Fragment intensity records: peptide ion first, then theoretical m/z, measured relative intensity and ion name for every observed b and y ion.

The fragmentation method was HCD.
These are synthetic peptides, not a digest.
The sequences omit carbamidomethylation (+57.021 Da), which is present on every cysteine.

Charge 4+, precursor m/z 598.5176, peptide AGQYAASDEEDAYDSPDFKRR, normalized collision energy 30
129.066|95 b2
175.119|127 y1
257.124|253 b3
303.695|64 y4++
395.200|48 y9+++
409.735|59 y6++
420.188|93 b4
453.251|731 y7++
491.225|213 b5
510.765|485 y8++
562.262|182 b6
592.296|929 y9++
606.383|67 y4
627.815|565 y10++
685.328|999 y11++
749.850|400 y12++
814.371|175 y13++
871.884|163 y14++
915.400|158 y15++
950.919|118 y16++

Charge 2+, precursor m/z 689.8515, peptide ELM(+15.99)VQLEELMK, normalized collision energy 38
147.113|999 y1
243.134|280 b2
278.153|357 y2
390.169|163 b3
391.237|203 y3
520.280|242 y4
649.323|337 y5
762.407|318 y6
890.465|265 y7
989.534|233 y8

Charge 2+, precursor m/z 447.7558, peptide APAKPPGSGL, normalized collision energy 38
132.102|135 y1
169.097|142 b2
189.123|111 y2
240.134|24 b3
276.155|19 y3
310.182|1 b7++
333.177|6 y4
368.229|15 b4
382.208|14 b9++
412.237|128 y9++
430.230|169 y5
465.282|10 b5
527.282|999 y6
562.335|2 b6
619.356|11 b7
655.377|122 y7
706.388|9 b8
726.414|158 y8
763.410|12 b9
823.467|16 y9

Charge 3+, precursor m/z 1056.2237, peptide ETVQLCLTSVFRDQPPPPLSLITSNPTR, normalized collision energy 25
175.119|41 y1
458.225|98 b4
571.309|82 b5
648.370|157 y12++
675.342|109 y6
696.896|170 y13++
745.422|999 y14++
788.426|54 y7
839.417|70 b14++
844.423|49 b7
887.943|57 b15++
936.470|45 b16++
945.016|66 y17++
988.542|47 y9
1018.550|218 y18++
1068.084|59 y19++
1111.600|207 y20++
1198.679|88 y11
1218.666|137 y22++
1295.732|245 y12
1298.681|428 y23++
1355.223|291 y24++
1392.785|253 y13
1419.253|84 y25++
1489.837|114 y14
1677.827|207 b14

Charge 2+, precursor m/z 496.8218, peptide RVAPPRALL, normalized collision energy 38
132.102|214 y1
212.637|69 b4++
245.186|196 y2
256.177|108 b2
261.163|23 b5++
327.214|925 b3
333.719|112 y6++
339.214|807 b6++
374.732|237 b7++
424.267|277 b4
431.275|178 b8++
472.324|66 y4
521.319|124 b5
569.377|217 y5
666.430|787 y6
737.467|999 y7
836.535|702 y8

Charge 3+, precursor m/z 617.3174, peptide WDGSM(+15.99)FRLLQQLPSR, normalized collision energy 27
302.114|134 b2
359.204|192 y3
472.288|90 y4
555.841|34 y9++
600.346|117 y5
625.803|30 b10++
629.375|113 y10++
702.893|50 y11++
728.405|155 y6
746.409|129 y12++
774.919|999 y13++
832.433|839 y14++

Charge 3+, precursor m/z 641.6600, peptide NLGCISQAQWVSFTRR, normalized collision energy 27
175.119|18 y1
228.134|118 b2
285.156|20 b3
445.186|12 b4
476.262|6 y7++
540.291|7 y8++
558.270|2 b5
575.809|22 y9++
639.839|21 y10++
683.355|219 y11++
739.897|151 y12++
819.912|163 y13++
848.423|999 y14++
904.965|17 y15++

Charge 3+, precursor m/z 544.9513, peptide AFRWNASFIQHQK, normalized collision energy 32
147.113|822 y1
275.171|210 y2
327.190|150 y5++
338.172|209 b5++
375.214|130 b3
400.724|208 y6++
412.230|506 y3
417.206|115 b7++
444.240|203 y7++
479.759|84 y8++
536.780|127 y9++
540.289|465 y4
561.293|115 b4
653.373|691 y5
675.336|661 b5
679.841|999 b11++
707.871|172 y11++
743.871|90 b12++
746.373|484 b6
800.441|488 y6
833.405|639 b7
887.473|355 y7
980.474|390 b8
1221.616|147 b10

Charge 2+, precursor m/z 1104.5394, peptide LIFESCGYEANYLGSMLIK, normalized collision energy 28
147.113|266 y1
227.175|744 b2
260.197|228 y2
373.281|260 y3
374.244|383 b3
503.286|336 b4
504.321|82 y4
590.318|245 b5
591.353|198 y5
648.375|975 y6
750.349|48 b6
761.459|614 y7
809.884|72 y14++
853.400|221 y15++
917.921|54 y16++
924.522|391 y8
970.434|270 b8
991.455|520 y17++
1038.565|719 y9
1047.997|52 y18++
1099.476|174 b9
1109.602|848 y10
1170.514|61 b10
1238.645|999 y11
1401.708|361 y12
1458.730|759 y13
1618.760|297 y14
1705.792|260 y15

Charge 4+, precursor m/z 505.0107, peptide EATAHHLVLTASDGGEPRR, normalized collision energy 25
175.119|89 y1
336.183|415 y6++
349.172|84 y10+++
380.690|111 b7++
430.225|197 b8++
437.212|212 y8++
472.731|648 y9++
486.767|113 b9++
523.255|938 y10++
548.957|197 y15+++
572.636|144 y16+++
579.797|999 y11++
606.319|502 y17+++
629.331|112 y12++
629.998|252 y18+++